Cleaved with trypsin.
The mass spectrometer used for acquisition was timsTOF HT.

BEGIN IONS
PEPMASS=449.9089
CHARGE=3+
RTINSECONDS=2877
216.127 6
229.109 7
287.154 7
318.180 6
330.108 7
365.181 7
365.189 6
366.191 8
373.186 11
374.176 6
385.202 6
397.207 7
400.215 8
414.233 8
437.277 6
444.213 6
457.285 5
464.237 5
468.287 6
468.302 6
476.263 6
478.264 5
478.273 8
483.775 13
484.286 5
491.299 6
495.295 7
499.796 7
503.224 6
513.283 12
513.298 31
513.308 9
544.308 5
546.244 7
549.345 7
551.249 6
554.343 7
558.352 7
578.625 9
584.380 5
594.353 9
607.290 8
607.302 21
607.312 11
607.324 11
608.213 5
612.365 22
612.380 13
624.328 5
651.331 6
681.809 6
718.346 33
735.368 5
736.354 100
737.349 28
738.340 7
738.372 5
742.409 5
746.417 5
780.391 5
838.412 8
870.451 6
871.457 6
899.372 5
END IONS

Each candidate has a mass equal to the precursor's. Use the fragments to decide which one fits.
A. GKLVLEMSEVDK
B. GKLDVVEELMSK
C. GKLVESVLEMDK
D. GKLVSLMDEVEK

GKLDVVEELMSK, labeled B. b and y ions matched: 0 for A, 8 for B, 1 for C and 0 for D.

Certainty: firm
Ion assignments: y3 (365.19); internal ELM (374.18); b4-17 (397.21); b4 (414.23); y4 (478.27); b5-18 (495.30); b5 (513.30); a6 (584.38); b6-18 (594.35); y5 (607.31); b6 (612.37); y6-18 (718.35); y6 (736.35); b8 (870.45)